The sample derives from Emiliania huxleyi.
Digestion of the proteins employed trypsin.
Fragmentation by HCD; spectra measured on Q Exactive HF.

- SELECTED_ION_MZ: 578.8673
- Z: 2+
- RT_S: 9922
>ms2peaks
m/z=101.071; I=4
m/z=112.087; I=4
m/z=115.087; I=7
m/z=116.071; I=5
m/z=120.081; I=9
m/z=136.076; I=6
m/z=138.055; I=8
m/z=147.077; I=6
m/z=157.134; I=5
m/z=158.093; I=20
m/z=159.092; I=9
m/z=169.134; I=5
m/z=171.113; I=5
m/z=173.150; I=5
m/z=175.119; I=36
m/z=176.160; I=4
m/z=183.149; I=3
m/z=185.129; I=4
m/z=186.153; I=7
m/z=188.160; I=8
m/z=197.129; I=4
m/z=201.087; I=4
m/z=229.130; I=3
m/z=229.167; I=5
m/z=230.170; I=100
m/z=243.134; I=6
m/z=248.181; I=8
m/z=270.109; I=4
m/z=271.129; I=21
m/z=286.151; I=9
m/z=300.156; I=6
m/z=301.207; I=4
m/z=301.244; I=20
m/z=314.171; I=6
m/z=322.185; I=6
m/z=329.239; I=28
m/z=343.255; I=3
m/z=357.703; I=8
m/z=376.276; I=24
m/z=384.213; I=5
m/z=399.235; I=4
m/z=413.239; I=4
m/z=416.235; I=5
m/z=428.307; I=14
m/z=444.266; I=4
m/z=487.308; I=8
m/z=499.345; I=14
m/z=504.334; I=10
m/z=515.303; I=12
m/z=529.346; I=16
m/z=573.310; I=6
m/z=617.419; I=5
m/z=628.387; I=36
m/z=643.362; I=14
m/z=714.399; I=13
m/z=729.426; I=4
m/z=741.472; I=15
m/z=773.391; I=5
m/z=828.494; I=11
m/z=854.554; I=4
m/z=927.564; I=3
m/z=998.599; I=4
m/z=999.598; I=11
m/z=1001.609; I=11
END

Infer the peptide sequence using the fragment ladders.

The neutral mass of the precursor (m/z 578.8673, 2+) is 1155.720 Da.

y-ion series, C-terminus onward, starting at 19.018 (water plus a proton):
y1 175.119: +156.101 = R
y ion 529.346: +354.227 = an unresolved gap
y ion 729.426: +200.080 = a gap (could be A + E, in either order)
y ion 828.494: +99.068 = V
Remaining mass between the last y ion and MH+: 328.23 = V with the terminal +229.16

Here is the b series, read from the N-terminus and starting from a proton (1.007):
b1 329.239: +328.232 = V with the terminal +229.16
b2 428.307: +99.068 = V
b3 499.345: +71.038 = A
b4 628.387: +129.042 = E
b5 741.472: +113.085 = L/I
b6 854.554: +113.082 = L/I
From the last b ion to the whole peptide (MH+, less water): 284.16 = a gap (could be Q + R, in either order)

Across the two ladders, b 854.554 to the complement of y 175.119: 128.06 = a gap (could be Q, or A + G, in either order)

The steps fix (tmt)-VVAELL(128.06 Da)R, where a mass stands for residues that they leave open. L stands for leucine or isoleucine, which have the same mass.

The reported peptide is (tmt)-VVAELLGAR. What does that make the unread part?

128.06: GA, 128.059 by calculation
Calculated mass 1155.718 Da; observed 1155.720 Da.

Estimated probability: 0.99
Peak assignments: 175.12 is y1 +R, 529.35 is y5, 729.43 is y7 +AE, 828.49 is y8 +V, 329.24 is b1 +(tmt)-V, 428.31 is b2 +V, 499.35 is b3 +A, 628.39 is b4 +E, 741.47 is b5 +L, 854.55 is b6 +L, 158.09 is y1-17, 229.13 is y2-17, 286.15 is y3-17, 399.24 is y4-17, 301.24 is a1, 300.16 is int(VAE), 314.17 is int(AEL), 413.24 is int(VAEL), 112.09 is immonium R-17, 230.17 is cleaved tag